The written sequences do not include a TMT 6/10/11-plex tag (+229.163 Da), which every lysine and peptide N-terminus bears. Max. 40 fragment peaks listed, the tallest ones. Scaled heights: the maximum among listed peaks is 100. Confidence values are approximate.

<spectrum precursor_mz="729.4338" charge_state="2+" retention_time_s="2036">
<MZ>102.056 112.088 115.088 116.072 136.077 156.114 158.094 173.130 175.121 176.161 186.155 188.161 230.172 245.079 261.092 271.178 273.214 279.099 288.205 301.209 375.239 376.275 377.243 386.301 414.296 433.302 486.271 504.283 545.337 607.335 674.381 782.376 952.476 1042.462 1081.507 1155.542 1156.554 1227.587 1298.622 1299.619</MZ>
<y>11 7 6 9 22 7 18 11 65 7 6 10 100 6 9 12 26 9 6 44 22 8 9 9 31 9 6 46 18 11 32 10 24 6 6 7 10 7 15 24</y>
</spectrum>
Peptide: FTEVGYVGK 90%
Modifications: only the fixed ones
Mass error: +13.6 ppm
Bonds covered: 4 of 8
Observed mass: 1456.853 Da
Matched peaks:
102.06  imm E
136.08  imm Y
230.17  whole tag
376.28  y1
377.24  b1
433.30  y2
607.34  b3

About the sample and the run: Peptides were generated by digestion with trypsin. Note that fragmentation was by HCD.